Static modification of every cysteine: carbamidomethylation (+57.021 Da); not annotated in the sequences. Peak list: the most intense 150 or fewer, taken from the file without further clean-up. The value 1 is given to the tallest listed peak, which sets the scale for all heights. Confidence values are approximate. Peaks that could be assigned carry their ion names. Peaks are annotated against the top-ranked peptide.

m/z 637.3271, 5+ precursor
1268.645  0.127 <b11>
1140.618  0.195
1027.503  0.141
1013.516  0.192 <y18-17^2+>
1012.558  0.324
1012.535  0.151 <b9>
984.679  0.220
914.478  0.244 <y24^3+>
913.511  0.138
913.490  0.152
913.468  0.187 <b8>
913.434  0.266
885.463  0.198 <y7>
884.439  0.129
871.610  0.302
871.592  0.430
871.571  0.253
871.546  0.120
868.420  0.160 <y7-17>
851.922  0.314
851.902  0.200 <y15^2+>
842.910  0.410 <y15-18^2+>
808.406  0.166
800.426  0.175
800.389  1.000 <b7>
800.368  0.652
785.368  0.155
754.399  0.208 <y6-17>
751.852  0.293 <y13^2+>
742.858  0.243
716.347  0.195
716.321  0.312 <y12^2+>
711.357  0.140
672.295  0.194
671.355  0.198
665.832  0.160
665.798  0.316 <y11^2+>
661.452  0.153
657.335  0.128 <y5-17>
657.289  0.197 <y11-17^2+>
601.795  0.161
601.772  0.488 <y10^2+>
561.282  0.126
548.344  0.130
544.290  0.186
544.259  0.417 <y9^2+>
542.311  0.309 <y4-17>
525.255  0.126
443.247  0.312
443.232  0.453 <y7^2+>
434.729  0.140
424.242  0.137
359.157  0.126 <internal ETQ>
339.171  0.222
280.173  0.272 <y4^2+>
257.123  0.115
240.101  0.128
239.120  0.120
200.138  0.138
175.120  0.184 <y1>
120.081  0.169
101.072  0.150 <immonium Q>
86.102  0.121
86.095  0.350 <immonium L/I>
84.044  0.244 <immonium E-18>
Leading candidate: KPSETQELVQQVLSLATQDSDNPDLRDR (confidence 99%)
PTMs: none
Chemical formula: C132H220N40O51
Calculated mass: 3181.5851 Da
Cleavages seen: 14 of 27
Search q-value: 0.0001
Source protein: AP-2 complex subunit beta (AP2B1, P63010)
Protein positions: 495-522
Organism: Homo sapiens
Order not shown by the fragments: K1-E4, T5-E7, V12-L13, S14-L15, S20-D21, N22-D24, L25-D27

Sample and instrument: Species of origin: Homo sapiens. For digestion, trypsin was used. The mass spectrometer was TripleTOF 5600.